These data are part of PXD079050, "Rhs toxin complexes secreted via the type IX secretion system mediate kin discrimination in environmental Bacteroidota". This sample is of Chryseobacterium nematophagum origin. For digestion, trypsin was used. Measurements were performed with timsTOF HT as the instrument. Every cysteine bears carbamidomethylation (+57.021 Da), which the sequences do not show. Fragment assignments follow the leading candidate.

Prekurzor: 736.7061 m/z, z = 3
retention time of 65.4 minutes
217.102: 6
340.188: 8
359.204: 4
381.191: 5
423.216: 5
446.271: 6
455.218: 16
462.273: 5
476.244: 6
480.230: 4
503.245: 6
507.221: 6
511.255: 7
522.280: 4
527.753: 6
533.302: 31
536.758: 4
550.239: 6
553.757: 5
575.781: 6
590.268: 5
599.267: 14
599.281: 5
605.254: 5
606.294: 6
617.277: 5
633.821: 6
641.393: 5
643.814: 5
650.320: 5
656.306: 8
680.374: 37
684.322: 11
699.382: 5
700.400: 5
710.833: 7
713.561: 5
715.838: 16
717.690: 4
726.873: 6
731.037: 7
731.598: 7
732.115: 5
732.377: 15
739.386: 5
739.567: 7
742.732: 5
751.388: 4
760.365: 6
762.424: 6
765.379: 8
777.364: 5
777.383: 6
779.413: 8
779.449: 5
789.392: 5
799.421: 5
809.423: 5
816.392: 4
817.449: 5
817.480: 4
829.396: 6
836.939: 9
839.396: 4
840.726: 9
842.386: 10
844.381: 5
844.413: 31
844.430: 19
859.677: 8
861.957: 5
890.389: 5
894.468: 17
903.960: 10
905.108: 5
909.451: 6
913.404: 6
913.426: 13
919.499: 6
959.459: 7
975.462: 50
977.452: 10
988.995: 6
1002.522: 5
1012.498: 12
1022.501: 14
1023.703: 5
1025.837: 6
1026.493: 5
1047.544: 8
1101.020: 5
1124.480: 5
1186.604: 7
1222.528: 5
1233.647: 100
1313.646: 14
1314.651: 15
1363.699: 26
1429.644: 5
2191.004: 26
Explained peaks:
446.271	y4
533.302	y5
680.374	y6
779.449	y7
894.468	y8
1233.647	y11
739.386	y13 2+
844.413	b7
975.462	b8
536.758	b9 2+
1314.651	b11
1429.644	b12
988.995	b17 2+
762.424	y7-NH3
503.245	y9-H2O 2+
527.753	b9-H2O 2+
829.396	b14-H2O 2+
731.037	p-NH3 3+
340.188	int(PIE)
Potential peptides: {"DQDKPFLMPIEDVFSITGR": "confident"}
Modified residues: none | Backbone bonds with an ion: 10 of 18 | From protein: Elongation factor Tu (tuf, A0A3M7TJ53) | Organism: Chryseobacterium nematophagum | Observed mass: 2207.096 Da | Stretches of unproven order: D1-F6, I10-E11, I16-T17, G18-R19
Probable second peptide in the scan: GTGTVENHGNVMVAGTSTDSFK, 3+, precursor 737.01. Ions: y6 684.322, y8 842.386, y9 913.426, y10 1012.498